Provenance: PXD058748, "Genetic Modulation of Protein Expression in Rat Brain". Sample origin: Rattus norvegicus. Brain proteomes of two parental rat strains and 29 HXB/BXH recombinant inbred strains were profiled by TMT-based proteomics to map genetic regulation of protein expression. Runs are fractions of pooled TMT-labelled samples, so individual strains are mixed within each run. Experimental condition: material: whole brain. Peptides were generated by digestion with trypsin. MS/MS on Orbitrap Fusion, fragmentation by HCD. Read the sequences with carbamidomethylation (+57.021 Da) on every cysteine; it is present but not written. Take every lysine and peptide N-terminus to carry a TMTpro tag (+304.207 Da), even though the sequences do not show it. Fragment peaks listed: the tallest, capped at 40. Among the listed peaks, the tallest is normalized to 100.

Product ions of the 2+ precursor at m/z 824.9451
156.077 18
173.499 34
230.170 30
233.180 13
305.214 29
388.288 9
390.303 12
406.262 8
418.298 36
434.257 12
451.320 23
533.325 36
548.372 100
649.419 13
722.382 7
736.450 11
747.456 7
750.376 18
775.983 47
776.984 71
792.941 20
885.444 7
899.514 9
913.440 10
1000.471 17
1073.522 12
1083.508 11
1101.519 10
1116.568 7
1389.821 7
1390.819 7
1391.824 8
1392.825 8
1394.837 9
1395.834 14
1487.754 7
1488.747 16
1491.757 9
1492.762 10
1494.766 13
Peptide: LDGCYSTPK (99%)
Modifications: only the fixed ones; Elemental formula: C60[13C]14H119N13[15N]4O22S; Calculated monoisotopic mass: 1647.8787 Da; Error: -1.9 ppm; Explained intensity: 49%; Bonds covered: 7 of 8; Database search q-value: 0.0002; Measured neutral mass: 1647.876 Da; Order taken from the database: G3-C4
Annotated peaks:
156.077 18 ?
173.499 34 ?
230.170 30 ?
233.180 13 ?
305.214 29 tag ion
388.288 9 ?
390.303 12 a1
406.262 8 ?
418.298 36 b1
434.257 12 ?
451.320 23 y1
533.325 36 b2
548.372 100 y2
649.419 13 y3
722.382 7 a4
736.450 11 y4
747.456 7 ?
750.376 18 b4
775.983 47 ?
776.984 71 ?
792.941 20 ?
885.444 7 a5
899.514 9 y5
913.440 10 b5
1000.471 17 b6
1073.522 12 a7
1083.508 11 b7-18
1101.519 10 b7
1116.568 7 y7
1389.821 7 ?
1390.819 7 ?
1391.824 8 ?
1392.825 8 ?
1394.837 9 ?
1395.834 14 ?
1487.754 7 ?
1488.747 16 ?
1491.757 9 ?
1492.762 10 ?
1494.766 13 ?